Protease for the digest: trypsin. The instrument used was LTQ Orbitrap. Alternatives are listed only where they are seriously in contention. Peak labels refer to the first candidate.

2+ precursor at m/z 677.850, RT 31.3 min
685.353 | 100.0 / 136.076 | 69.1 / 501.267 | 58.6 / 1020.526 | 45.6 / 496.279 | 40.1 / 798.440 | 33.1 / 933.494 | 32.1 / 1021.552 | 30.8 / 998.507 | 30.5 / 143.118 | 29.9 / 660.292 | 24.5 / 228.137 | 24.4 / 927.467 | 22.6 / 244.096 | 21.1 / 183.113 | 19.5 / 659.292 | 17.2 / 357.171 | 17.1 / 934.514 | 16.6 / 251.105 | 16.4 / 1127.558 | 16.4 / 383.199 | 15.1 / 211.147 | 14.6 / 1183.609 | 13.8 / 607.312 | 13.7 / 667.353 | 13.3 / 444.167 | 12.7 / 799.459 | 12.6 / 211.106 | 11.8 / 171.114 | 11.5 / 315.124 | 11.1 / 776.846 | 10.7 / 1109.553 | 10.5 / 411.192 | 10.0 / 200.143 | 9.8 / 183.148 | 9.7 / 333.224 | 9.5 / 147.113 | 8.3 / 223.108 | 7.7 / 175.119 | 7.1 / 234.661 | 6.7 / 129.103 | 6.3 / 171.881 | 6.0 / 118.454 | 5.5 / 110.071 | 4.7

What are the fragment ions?
m/z 129.103: y1-H2O
m/z 147.113: y1
m/z 200.143: a2
m/z 211.106: b2-NH3
m/z 228.137: b2
m/z 357.171: b3
m/z 411.192: b4-NH3
m/z 501.267: y4
m/z 667.353: y6-H2O
m/z 685.353: y6
m/z 798.440: y7
m/z 927.467: y8
m/z 998.507: y9
m/z 1109.553: y10-H2O
m/z 1127.558: y10

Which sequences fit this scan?
INEAELPSPQEK
Conf.: 0.99
Also possible: none found

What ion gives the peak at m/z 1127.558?
At m/z 1127.558: y10, corresponding to the last 10 residues (EAELPSPQEK), charge 1+.

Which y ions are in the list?
y1, y4, y6, y7, y8, y9 and y10.

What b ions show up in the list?
b2 and b3.

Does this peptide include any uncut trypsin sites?
Zero.